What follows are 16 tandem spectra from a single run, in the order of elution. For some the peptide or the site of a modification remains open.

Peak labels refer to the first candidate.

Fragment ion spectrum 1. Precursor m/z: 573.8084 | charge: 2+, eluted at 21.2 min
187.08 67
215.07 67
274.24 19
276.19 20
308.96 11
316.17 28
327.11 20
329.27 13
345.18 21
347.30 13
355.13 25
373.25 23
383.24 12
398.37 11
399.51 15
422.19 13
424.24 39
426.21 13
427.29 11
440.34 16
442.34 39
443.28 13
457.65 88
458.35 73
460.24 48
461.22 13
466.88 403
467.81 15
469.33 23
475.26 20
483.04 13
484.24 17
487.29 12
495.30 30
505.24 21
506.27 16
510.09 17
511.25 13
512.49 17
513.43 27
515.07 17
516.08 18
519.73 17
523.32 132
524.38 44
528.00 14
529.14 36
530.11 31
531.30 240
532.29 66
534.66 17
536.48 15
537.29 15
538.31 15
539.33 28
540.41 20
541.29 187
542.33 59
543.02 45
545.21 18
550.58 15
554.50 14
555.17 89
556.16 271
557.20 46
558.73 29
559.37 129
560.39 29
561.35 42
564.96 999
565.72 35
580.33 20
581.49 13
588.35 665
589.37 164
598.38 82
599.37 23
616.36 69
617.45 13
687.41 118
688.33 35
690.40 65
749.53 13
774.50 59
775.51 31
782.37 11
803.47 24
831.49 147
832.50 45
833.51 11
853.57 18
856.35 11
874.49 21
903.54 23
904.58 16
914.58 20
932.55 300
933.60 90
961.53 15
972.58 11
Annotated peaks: a2 = 187.08, b3 = 316.17, a4 = 345.18, b4-18 = 355.13, b4 = 373.25, b5-18 = 442.34, b5-18+i = 443.28, b5 = 460.24, b5+i = 461.22, y10^2 = 466.88, y11^2 = 523.32, y5 = 531.30, y5+i = 532.29, b6-18 = 541.29, b6-18+i = 542.33, b6 = 559.37, b6+i = 560.39, parent-18^2 = 564.96, y6 = 588.35, y6+i = 589.37, b7-18 = 598.38, b7-18+i = 599.37, b7 = 616.36, b7+i = 617.45, y7 = 687.41, y7+i = 688.33, y8 = 774.50, y8+i = 775.51, y9 = 831.49, y9+i = 832.50, y10-18 = 914.58, y10 = 932.55, y10+i = 933.60
Best match: TLTGSVGPSATR
Match probability: 0.99
Other contenders: nothing close
Mass error: -1.6 ppm
Stretches of unproven order: P8-R12

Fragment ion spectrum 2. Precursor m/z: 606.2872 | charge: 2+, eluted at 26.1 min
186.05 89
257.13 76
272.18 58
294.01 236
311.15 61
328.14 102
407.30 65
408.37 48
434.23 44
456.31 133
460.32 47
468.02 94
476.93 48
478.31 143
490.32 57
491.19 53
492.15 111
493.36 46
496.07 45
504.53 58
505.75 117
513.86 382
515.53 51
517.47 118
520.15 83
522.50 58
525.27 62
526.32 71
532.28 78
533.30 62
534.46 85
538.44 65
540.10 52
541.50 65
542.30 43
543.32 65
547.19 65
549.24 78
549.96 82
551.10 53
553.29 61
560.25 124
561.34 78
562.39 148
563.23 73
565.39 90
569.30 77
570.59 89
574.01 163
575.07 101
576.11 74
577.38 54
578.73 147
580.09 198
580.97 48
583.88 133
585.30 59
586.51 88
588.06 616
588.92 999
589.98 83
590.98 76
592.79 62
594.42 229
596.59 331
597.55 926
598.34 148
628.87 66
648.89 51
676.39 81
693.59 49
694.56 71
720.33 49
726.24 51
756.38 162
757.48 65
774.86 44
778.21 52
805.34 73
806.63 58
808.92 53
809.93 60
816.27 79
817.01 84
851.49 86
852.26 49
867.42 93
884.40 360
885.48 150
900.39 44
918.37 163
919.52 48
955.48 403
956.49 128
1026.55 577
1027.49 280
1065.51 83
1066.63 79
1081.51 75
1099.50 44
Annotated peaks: b2 = 186.05, b3 = 257.13, b4-17 = 311.15, b4 = 328.14, y3 = 407.30, b5 = 456.31, y8^2 = 478.31, y9^2 = 513.86, b6-18 = 585.30, parent-18^2 = 597.55, y6 = 756.38, y6+i = 757.48, b8 = 805.34, y7-17 = 867.42, y7 = 884.40, y7+i = 885.48, b9-18 = 900.39, b9 = 918.37, b9+i = 919.52, y8 = 955.48, y8+i = 956.49, y9 = 1026.55, y9+i = 1027.49, b10 = 1065.51
Best match: GQAAQM[Oxidation]SDIFK
Match probability: 0.99
Other contenders: nothing close
Mass error: -4.4 ppm
Stretches of unproven order: G1-Q2, M6-D8

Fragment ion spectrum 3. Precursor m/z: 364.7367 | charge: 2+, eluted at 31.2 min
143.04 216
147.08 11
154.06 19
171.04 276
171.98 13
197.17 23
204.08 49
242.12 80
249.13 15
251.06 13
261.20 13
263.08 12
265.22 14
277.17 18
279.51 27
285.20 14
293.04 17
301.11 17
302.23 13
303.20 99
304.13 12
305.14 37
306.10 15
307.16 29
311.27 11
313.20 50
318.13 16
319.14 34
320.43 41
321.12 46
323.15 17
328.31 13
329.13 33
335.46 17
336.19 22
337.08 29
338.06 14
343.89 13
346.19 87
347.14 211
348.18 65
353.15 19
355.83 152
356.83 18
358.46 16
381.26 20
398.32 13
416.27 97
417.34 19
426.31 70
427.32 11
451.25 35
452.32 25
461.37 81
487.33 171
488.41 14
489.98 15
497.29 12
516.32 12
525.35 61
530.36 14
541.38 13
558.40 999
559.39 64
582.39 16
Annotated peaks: a2 = 143.04, b2 = 171.04, y2 = 204.08, b3 = 242.12, y3 = 303.20, b4 = 313.20, y7^2 = 336.19, parent-18^2 = 355.83, y4 = 416.27, y4+i = 417.34, b5 = 426.31, b5+i = 427.32, y5 = 487.33, y5+i = 488.41, b6 = 525.35, y6 = 558.40, y6+i = 559.39
Best match: GLAAIVGK
Match probability: 0.99
Other contenders: nothing close
Mass error: -0.5 ppm
Stretches of unproven order: G7-K8

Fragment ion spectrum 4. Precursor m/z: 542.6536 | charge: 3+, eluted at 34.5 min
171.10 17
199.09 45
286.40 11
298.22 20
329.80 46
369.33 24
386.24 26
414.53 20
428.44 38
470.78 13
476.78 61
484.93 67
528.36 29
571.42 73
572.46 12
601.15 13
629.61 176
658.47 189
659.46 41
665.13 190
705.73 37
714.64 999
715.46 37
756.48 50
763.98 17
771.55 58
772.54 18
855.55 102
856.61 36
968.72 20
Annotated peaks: b2 = 199.09, y6^2 = 329.80, b4 = 369.33, y7^2 = 386.24, b9^2 = 428.44, b11^2 = 528.36, y5 = 571.42, y5+i = 572.46, y12^2 = 629.61, y6 = 658.47, y6+i = 659.46, y13^2 = 665.13, y14^2 = 714.64, b8 = 756.48, y7 = 771.55, y7+i = 772.54, b9 = 855.55, b9+i = 856.61, b10 = 968.72
Best match: VVVAGSKDVISPVVEK
Match probability: 0.99
Other contenders: nothing close
Mass error: -0.6 ppm
Stretches of unproven order: G5-D8, P12-K16

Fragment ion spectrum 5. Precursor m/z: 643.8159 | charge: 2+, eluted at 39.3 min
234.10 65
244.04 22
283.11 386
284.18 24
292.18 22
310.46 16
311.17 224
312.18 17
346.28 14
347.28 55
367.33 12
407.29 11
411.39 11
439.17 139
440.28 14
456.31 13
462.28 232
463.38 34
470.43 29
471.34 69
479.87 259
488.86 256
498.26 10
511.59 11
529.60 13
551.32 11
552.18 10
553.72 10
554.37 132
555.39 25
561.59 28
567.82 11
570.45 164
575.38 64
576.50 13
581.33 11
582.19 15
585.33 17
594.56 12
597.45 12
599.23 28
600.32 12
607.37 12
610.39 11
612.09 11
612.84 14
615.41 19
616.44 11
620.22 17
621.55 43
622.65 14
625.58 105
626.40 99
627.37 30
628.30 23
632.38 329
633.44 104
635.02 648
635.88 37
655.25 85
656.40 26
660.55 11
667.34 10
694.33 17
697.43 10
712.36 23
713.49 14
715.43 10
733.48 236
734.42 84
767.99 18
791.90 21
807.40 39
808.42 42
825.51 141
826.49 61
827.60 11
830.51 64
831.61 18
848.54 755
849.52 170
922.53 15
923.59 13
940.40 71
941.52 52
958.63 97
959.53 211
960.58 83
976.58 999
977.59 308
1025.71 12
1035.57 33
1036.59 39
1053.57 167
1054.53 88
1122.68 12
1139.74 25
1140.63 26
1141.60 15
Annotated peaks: y2 = 234.10, a2 = 283.11, b2 = 311.17, y3 = 347.28, b3 = 439.17, b3+i = 440.28, y4 = 462.28, y4+i = 463.38, y9-18^2 = 479.87, y9^2 = 488.86, b4 = 554.37, b4+i = 555.39, y10^2 = 570.45, y5 = 575.38, y5+i = 576.50, y6 = 632.38, y6+i = 633.44, parent-18^2 = 635.02, b5 = 655.25, b5+i = 656.40, b6 = 712.36, y7 = 733.48, y7+i = 734.42, b7-18 = 807.40, b7-17 = 808.42, b7 = 825.51, b7+i = 826.49, y8-18 = 830.51, y8-18+i = 831.61, y8 = 848.54, y8+i = 849.52, b8 = 940.40, b8+i = 941.52, y9-18 = 958.63, y9-17 = 959.53, y9-17+i = 960.58, y9 = 976.58, y9+i = 977.59, b9-18 = 1035.57, b9-17 = 1036.59, b9 = 1053.57, b9+i = 1054.53, y10 = 1139.74, b10 = 1140.63, b10+i = 1141.60
Best match: FYQDTGIDISK
Match probability: 0.99
Other contenders: nothing close
Mass error: -1.4 ppm
Stretches of unproven order: none

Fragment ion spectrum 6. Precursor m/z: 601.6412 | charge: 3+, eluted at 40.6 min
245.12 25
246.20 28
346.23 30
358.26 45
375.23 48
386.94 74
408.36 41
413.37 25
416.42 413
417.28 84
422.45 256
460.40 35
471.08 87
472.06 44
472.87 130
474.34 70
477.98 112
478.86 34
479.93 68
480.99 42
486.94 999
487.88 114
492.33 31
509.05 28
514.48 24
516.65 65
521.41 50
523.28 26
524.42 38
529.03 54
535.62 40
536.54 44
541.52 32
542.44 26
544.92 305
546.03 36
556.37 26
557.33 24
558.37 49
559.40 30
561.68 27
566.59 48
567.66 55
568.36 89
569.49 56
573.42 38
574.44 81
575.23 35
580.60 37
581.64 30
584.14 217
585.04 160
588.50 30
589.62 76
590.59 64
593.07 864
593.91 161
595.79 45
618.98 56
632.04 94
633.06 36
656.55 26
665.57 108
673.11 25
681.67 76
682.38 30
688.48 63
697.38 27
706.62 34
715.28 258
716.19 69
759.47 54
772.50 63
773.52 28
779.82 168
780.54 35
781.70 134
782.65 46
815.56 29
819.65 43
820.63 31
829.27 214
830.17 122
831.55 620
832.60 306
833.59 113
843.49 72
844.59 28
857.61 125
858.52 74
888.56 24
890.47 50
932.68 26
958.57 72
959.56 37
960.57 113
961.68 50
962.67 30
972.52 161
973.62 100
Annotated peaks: y2 = 246.20, y3 = 375.23, y7^2 = 416.42, b9^2 = 422.45, y4 = 474.34, b10-18^2 = 477.98, b10^2 = 486.94, y10^2 = 544.92, b6 = 568.36, b13^2 = 665.57, b7 or b14^2 = 715.28, b8 = 772.50, b8+i = 773.52, b16^2 = 829.27, y7 = 831.55, y7+i = 832.60, b9 = 843.49, b9+i = 844.59, y16-18^2 = 857.61, y8 = 960.57, y8+i = 961.68, b10 = 972.52, b10+i = 973.62
Best match: ARDPGAFGAEPM[Oxidation]IVEVK
Match probability: 0.99
Other contenders: nothing close
Mass error: -0.8 ppm
Stretches of unproven order: A1-A6, P11-I13

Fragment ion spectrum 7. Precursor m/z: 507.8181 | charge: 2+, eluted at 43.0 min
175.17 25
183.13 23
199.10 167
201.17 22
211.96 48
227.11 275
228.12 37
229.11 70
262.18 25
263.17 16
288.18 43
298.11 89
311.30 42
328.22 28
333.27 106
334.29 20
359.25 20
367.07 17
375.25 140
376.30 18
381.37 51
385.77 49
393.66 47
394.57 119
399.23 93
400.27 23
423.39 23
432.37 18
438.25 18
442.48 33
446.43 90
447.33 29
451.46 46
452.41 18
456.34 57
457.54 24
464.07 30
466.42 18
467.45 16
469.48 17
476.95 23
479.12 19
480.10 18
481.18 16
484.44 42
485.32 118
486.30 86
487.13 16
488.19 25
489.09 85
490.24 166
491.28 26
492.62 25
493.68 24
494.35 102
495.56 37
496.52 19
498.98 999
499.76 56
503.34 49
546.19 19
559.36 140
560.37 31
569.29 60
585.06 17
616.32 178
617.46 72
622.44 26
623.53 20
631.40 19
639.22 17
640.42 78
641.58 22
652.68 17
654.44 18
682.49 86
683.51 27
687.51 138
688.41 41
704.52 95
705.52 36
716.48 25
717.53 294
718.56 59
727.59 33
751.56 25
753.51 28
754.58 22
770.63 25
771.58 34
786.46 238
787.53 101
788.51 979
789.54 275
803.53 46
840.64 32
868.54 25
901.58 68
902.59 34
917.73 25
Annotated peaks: y1 = 175.17, a2 = 199.10, b2 = 227.11, y2 = 288.18, b3 = 298.11, y3 = 375.25, y3+i = 376.30, b4 = 399.23, b4+i = 400.27, y4-18 = 485.32, b5-18 = 494.35, parent-18^2 = 498.98, y4 = 503.34, y5 = 616.32, y5+i = 617.46, b6-18 = 622.44, b6 = 640.42, b6+i = 641.58, y6 = 717.53, y6+i = 718.56, y7 = 788.51, y7+i = 789.54, b8 = 840.64, y8 = 901.58, y8+i = 902.59
Best match: LLATLQSLR
Match probability: 0.99
Other contenders: nothing close
Mass error: -1.7 ppm
Stretches of unproven order: none

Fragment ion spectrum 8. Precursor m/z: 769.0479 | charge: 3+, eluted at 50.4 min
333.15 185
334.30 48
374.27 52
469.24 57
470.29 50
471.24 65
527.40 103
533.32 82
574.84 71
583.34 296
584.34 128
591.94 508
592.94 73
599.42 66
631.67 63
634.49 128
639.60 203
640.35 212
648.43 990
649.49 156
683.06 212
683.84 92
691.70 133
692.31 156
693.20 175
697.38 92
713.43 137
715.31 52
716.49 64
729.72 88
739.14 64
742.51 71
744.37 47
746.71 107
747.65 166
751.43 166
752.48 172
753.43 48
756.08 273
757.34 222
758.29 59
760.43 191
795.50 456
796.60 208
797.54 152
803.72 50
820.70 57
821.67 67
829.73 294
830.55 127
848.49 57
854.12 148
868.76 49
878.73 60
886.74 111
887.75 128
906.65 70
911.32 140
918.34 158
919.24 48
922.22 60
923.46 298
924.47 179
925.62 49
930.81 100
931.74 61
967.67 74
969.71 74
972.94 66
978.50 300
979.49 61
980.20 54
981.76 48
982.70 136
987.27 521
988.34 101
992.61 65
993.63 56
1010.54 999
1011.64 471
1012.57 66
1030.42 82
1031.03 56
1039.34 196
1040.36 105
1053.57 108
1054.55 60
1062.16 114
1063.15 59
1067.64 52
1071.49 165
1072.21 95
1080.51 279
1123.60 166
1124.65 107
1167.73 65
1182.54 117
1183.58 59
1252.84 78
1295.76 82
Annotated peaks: y3 = 333.15, b4 = 471.24, b9^2 = 527.40, y5 = 533.32, b10^2 = 591.94, b5 = 599.42, y6 or b11^2 = 648.43, b12^2 = 692.31, b6 = 713.43, b13^2 = 756.08, y7 = 795.50, y7+i = 796.60, b14^2 = 829.73, y15^2 = 854.12, y8 = 923.46, b17^2 = 987.27, y9-18 = 992.61, y9 = 1010.54, y9+i = 1011.64, y18^2 = 1039.34, b9 = 1053.57, b9+i = 1054.55, b19^2 = 1080.51, y10 = 1123.60, y10+i = 1124.65, b10 = 1182.54, b10+i = 1183.58, b11 = 1295.76
Best match: DLNQKNPNEEISQFDSISVK
Match probability: 0.99
Other contenders: nothing close
Mass error: -0.6 ppm
Stretches of unproven order: D1-L2, N3-Q4, P7-E9, S16-I17, S18-V19

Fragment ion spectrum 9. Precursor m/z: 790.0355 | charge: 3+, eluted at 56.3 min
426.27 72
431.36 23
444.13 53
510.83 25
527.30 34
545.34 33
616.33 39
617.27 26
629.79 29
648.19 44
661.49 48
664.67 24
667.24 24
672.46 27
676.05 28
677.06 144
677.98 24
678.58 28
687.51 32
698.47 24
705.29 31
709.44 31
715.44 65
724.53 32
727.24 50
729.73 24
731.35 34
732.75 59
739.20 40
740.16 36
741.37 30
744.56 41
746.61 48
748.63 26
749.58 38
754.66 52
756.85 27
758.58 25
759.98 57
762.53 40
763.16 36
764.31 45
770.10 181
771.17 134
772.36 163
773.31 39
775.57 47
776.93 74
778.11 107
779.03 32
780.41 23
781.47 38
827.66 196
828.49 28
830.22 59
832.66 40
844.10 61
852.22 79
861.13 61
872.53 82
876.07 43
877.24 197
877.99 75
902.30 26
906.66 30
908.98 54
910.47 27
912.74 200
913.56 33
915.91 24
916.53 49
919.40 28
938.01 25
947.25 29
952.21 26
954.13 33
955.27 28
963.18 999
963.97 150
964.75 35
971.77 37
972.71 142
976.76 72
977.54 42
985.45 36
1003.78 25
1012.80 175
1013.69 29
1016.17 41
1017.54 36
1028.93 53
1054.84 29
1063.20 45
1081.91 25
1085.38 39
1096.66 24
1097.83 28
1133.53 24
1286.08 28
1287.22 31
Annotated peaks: b6 = 545.34, b7 = 616.33, y5 = 667.24, y10^2 = 677.06, b8 = 715.44, y12^2 = 770.10, y13^2 = 827.66, y14^2 = 877.24, y15^2 = 912.74, y16^2 = 963.18, y17^2 = 1012.80
Best match: AGDTVTAVDGEPVRFWEDM[Oxidation]TR
Match probability: 0.99
Other contenders: nothing close
Mass error: +1.9 ppm
Stretches of unproven order: A1-T4, G10-E11, P12-W16, E17-R21

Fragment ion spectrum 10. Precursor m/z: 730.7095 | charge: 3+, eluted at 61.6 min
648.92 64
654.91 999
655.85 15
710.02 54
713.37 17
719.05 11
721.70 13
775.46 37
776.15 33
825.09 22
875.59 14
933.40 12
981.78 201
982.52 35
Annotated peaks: y20^3 or b14-18^2 = 654.91, y17^2 = 825.09, y20^2 = 981.78
Best match: DIPDTVAQAEGAASAASIPIHR
Match probability: 0.60
Other contenders: none of these, probability 0.40

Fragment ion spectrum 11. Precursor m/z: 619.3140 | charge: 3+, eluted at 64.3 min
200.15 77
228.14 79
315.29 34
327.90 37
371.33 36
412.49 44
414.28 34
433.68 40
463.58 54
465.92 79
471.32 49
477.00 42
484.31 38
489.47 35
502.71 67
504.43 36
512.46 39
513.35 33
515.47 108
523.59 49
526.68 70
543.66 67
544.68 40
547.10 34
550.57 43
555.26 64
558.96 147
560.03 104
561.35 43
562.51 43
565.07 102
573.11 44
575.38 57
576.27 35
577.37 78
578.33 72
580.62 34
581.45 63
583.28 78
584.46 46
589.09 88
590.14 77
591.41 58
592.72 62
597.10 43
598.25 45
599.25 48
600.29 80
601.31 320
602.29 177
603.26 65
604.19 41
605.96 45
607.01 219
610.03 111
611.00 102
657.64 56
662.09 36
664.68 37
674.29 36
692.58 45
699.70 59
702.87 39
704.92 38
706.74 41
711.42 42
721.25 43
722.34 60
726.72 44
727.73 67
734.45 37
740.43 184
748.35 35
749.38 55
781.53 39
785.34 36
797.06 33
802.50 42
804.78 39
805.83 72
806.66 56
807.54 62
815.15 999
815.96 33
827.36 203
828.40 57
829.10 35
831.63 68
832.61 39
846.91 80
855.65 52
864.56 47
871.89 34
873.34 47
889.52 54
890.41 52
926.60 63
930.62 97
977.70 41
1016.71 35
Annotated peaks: b2 = 228.14, y3 = 315.29, b9^2 = 515.47, b10^2 = 558.96, y5 = 577.37, y6 = 740.43, y14^2 = 815.15, y7 = 827.36, y7+i = 828.40, y8 = 926.60, b8 = 930.62
Best match: NLPPVYFVVSYDM[Oxidation]PAK
Match probability: 0.98
Other contenders: nothing close
Mass error: -1.3 ppm
Stretches of unproven order: N1-L2, P3-V8, D12-M13, P14-K16

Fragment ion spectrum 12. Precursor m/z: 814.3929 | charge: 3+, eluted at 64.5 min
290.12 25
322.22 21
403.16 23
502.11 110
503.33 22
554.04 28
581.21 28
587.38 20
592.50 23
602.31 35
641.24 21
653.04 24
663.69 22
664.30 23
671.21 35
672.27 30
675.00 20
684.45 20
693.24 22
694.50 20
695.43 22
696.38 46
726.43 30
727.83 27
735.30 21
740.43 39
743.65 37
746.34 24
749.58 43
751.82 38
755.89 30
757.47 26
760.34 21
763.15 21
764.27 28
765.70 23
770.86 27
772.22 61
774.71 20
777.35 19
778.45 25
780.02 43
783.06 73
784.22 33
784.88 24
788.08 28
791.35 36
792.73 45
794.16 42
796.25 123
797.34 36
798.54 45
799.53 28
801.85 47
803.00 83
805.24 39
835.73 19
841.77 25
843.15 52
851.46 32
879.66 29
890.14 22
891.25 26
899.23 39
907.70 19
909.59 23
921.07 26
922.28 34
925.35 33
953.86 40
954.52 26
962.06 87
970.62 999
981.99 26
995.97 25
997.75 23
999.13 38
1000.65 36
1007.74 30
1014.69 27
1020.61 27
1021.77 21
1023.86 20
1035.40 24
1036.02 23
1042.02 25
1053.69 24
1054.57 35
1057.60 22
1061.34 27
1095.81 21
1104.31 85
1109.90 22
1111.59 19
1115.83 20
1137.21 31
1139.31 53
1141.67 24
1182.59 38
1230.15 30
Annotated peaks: b3 = 290.12, b4 = 403.16, b5 = 502.11, b9 = 899.23, y18^2 = 970.62, b12 = 1182.59
Best match: SDSLVPANDPSVLFTSAGM[Oxidation]NQFK
Match probability: 0.90
Other contenders: nothing close
Mass error: -0.5 ppm
Stretches of unproven order: S1-S3, P6-D9, P10-V12, L13-K23

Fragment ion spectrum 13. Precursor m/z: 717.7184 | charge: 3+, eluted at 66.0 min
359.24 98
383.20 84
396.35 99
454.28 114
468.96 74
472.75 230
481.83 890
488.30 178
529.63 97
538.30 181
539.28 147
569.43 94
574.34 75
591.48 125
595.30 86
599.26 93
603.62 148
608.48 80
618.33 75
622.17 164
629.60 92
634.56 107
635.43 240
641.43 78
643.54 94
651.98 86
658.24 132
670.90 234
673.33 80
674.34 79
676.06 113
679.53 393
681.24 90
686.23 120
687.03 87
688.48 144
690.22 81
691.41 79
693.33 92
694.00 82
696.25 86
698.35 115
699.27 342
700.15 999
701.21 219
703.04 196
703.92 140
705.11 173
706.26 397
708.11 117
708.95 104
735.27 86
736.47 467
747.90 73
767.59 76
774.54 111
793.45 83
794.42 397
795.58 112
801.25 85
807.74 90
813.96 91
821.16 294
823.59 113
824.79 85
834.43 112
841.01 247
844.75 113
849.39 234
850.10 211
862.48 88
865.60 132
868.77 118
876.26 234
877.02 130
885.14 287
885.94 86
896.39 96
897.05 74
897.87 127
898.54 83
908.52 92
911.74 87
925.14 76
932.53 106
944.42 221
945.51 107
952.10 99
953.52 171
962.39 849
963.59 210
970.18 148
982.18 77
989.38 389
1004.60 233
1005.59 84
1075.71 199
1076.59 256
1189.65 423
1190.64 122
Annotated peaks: y3 = 359.24, b4 = 383.20, b5 = 454.28, y8^2 = 481.83, y4 = 488.30, b12^2 = 538.30, y10^2 = 574.34, b7 = 608.48, y5-17 = 618.33, y5 = 635.43, y12^2 = 679.53, y6 = 736.47, b9 = 794.42, b9+i = 795.58, y15^2 = 821.16, y16^2 = 849.39, y7 = 865.60, y17^2 = 885.14, b18^2 = 897.05, b19^2 or y18-18^2 = 932.53, y8 = 962.39, y8+i = 963.59, y19^2 = 970.18, b20^2 = 989.38, b11 = 1004.60, b11+i = 1005.59, b12 = 1075.71, y9 = 1076.59, b13 = 1189.65, b13+i = 1190.64
Best match: VIGIAGPGEPLANPETFEALR
Match probability: 0.99
Other contenders: nothing close
Mass error: -1.8 ppm
Stretches of unproven order: V1-I2, G3-I4, G8-E9, P10-L11, A19-L20

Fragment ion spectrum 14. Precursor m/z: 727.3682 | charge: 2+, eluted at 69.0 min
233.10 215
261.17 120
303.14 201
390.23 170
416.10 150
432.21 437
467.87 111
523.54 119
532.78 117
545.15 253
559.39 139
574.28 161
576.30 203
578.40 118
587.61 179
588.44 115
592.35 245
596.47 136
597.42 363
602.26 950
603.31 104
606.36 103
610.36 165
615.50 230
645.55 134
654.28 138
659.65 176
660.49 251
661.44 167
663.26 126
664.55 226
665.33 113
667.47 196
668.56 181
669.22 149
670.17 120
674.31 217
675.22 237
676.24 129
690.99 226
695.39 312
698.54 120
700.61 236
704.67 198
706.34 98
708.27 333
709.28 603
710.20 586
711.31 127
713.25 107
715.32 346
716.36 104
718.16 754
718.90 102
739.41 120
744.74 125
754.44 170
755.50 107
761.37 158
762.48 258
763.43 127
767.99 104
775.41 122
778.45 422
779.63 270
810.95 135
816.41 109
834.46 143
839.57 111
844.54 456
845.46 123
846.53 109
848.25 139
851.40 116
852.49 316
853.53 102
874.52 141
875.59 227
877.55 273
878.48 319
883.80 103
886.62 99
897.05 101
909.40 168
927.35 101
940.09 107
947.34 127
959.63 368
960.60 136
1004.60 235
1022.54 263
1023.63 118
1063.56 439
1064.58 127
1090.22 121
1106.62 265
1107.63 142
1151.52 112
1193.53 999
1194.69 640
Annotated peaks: a2 = 233.10, b2 = 261.17, y2 = 303.14, y3 = 432.21, b5-18 = 592.35, y10^2 = 597.42, y5 = 602.26, y5+i = 603.31, b5 = 610.36, parent-18^2 = 718.16, b7-18 = 834.46, y7 = 844.54, y7+i = 845.46, b7 = 852.49, b7+i = 853.53, b8 = 909.40, y8 = 959.63, y8+i = 960.60, b9-18 = 1004.60, b9 = 1022.54, b9+i = 1023.63, y9 = 1106.62, y9+i = 1107.63, b10 = 1151.52, y10 = 1193.53, y10+i = 1194.69
Best match: FISFDLEGLEQR
Match probability: 0.99
Other contenders: nothing close
Mass error: -2.1 ppm
Stretches of unproven order: F1-I2, L6-E7, Q11-R12

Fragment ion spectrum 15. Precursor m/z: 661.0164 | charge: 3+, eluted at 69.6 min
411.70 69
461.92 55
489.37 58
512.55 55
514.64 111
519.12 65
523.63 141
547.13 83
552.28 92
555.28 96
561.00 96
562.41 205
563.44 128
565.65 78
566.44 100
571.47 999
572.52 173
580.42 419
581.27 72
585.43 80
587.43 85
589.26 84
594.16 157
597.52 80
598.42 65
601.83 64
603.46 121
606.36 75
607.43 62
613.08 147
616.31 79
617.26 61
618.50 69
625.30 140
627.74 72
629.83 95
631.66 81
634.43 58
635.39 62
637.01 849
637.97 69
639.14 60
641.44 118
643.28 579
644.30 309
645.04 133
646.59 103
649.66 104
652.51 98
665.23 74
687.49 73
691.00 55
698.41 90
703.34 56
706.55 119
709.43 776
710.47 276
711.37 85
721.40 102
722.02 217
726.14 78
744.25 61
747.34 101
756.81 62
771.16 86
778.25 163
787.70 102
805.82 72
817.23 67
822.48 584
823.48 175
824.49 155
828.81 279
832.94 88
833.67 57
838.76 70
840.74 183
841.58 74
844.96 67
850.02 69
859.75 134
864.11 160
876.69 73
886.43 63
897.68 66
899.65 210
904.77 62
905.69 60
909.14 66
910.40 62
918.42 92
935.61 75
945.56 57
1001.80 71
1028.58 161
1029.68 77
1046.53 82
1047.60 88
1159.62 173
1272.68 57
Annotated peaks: y5 = 562.41, b11-18^2 = 571.47, b11^2 = 580.42, b6 = 587.43, b12^2 = 637.01, y6 = 709.43, y13^2 = 747.34, y7 = 822.48, y7+i = 823.48, y8 = 935.61, b9 = 945.56, b10-18 = 1028.58, b10-18+i = 1029.68, b10 = 1046.53, b11 = 1159.62, b12 = 1272.68
Best match: GLIGM[Oxidation]VTQETILFNDSVK
Match probability: 0.90
Other contenders: nothing close
Mass error: +1.8 ppm
Stretches of unproven order: G1-M5, T7-E9, N14-K18

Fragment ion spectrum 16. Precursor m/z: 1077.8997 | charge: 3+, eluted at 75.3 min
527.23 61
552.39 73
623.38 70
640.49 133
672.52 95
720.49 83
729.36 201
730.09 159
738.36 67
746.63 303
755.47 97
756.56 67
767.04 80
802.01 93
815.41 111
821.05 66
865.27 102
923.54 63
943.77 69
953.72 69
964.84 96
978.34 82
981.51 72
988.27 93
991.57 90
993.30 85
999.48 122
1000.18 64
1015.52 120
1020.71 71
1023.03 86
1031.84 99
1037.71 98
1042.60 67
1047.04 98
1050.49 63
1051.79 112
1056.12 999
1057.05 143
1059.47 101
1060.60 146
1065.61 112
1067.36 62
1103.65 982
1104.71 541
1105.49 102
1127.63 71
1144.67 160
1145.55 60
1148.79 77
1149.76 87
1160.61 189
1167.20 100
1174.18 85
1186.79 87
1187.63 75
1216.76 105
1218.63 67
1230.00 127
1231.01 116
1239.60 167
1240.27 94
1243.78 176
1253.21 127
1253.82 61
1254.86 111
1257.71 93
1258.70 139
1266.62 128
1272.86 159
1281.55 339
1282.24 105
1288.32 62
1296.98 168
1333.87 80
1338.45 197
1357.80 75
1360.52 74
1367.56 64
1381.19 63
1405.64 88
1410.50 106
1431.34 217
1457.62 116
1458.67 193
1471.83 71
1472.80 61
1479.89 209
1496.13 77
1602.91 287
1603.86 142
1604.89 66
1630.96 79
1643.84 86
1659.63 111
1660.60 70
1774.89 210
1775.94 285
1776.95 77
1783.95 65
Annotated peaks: b5 = 527.23, y10^2 = 552.39, b6-17 = 623.38, b6 = 640.49, b7-17 = 738.36, y7 = 746.63, b7 = 755.47, y16^2 = 815.41, y17^2 = 865.27, b9 = 981.51, y19^2 = 988.27, b20-18^2 = 1056.12, y10 = 1103.65, y10+i = 1104.71, b10-17 = 1127.63, b10 = 1144.67, b10+i = 1145.55, y11 = 1216.76, b23^2 = 1243.78, b11 = 1257.71, y24^2 = 1296.98, y26^2 = 1410.50, b14 = 1602.91, b14+i = 1603.86, b16 = 1774.89, b16+i = 1775.94
Best match: VAELNLDPEYLM[Oxidation]VVGDPGSIPFISTGLIQK
Match probability: 0.99
Other contenders: nothing close
Mass error: -0.4 ppm
Stretches of unproven order: V1-L4, P8-E9, M12-V13, G15-D16, P17-S19, P21-I23, S24-K30

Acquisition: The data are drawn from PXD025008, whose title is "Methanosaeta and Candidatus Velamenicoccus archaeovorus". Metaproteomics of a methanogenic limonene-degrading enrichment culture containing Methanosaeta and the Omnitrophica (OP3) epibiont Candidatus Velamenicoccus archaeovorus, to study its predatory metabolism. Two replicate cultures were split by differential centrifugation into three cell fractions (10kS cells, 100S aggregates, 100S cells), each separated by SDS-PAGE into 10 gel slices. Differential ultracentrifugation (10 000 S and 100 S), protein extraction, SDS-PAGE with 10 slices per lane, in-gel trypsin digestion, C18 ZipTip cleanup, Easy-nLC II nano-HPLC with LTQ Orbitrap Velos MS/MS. Conditions of this sample: run type: fraction series; organism: Methanosaeta and Candidatus Velamenicoccus archaeovorus (enrichment culture); material: cells; medium: methanogenic medium with limonene as carbon source; fraction: gel slice 01. The sample was digested using trypsin. Acquired on LTQ Orbitrap Velos with CID. The fragment scans are low resolution (about ±0.5 m/z).